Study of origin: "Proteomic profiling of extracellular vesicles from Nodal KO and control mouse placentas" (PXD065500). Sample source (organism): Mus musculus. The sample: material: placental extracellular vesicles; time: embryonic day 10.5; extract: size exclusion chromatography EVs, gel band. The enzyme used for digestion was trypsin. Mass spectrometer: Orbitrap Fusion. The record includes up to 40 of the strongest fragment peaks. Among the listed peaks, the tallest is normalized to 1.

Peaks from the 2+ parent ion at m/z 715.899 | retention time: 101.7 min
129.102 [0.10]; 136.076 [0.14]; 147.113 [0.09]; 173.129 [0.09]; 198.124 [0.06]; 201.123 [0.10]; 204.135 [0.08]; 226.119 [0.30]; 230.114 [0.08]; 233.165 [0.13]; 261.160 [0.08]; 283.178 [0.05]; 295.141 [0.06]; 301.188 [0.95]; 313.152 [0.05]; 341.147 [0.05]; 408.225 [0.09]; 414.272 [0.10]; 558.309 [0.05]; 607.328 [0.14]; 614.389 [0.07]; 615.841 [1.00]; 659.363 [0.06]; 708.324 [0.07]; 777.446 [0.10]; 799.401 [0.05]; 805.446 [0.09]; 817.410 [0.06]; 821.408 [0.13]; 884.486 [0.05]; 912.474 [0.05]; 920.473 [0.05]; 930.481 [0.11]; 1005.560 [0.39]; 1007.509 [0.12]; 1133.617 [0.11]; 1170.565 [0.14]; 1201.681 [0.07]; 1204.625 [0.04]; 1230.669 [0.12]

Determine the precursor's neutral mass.
1429.783 Da = 2 × (m/z − 1.00728).

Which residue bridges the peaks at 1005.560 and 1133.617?
They sit 128.057 apart, and that matches glutamine (Q) (residue mass 128.059).

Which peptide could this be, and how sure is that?
  LSPQSIYN(+0.98)LLPGK (0.95)

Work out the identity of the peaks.
129.102 y1-H2O, 136.076 imm(Y), 147.113 y1, 173.129 a2, 198.124 PQ-CO internal, 201.123 b2, 204.135 y2, 226.119 PQ internal, 283.178 y3-H2O, 295.141 SPQ-H2O internal, 301.188 y3, 313.152 SPQ internal, 408.225 b4-H2O, 414.272 y4, 558.309 y10-H2O²⁺, 607.328 y11-NH3²⁺, 615.841 y11²⁺, 659.363 y12²⁺, 805.446 y7, 1005.560 y9, 1133.617 y10, 1230.669 y11

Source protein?
Pregnancy zone protein (Pzp, Q61838), residues 612 to 624.

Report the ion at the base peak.
m/z 615.841 corresponds to y11²⁺, i.e. the last 11 residues (PQSIYNLLPGK), charge 2+.